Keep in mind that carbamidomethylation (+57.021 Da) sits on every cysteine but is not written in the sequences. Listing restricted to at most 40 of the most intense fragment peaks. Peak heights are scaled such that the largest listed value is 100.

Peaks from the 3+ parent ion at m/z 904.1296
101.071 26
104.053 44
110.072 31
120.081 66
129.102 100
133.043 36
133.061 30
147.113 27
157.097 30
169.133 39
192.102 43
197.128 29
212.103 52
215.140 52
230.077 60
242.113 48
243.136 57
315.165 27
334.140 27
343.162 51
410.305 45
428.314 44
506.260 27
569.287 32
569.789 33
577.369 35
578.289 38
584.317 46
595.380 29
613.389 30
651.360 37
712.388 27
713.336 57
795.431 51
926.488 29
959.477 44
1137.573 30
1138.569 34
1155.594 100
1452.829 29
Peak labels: 133.061 -> y1, 713.336 -> y7, 959.477 -> y9, 230.077 -> b2, 343.162 -> b3, 795.431 -> b7, 926.488 -> b8, 1155.594 -> b10, 578.289 -> b10^2, 334.140 -> y3-NH3, 1137.573 -> b10-H2O, 1138.569 -> b10-NH3, 569.287 -> b10-H2O^2, 569.789 -> b10-NH3^2, 315.165 -> a3, 169.133 -> internal PV-CO, 197.128 -> internal PV, 212.103 -> internal PN, 215.140 -> internal TL, 243.136 -> internal LE, 651.360 -> internal PVFVHA, 101.071 -> immonium Q, 104.053 -> immonium M, 110.072 -> immonium H, 120.081 -> immonium F
Sequence: (carb)-DAIKPNLMQTLEGTPVFVHAGPFAN
Confidence in the match: fairly confident, 90%
Lower-ranked matches: none close
Modifications: carbamylation on the N-terminus
Explained intensity: 64%
Observed mass: 2709.367 Da
Residues whose order the peaks leave open: D1-A2, K4-L7, Q9-T10, L11-V16, F17-V18, H19-A24

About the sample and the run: Material from Homo sapiens was analysed. Sample conditions: material: liver tissue; method: LC-MS/MS, Q Exactive HF. MS2 fragmentation method: HCD.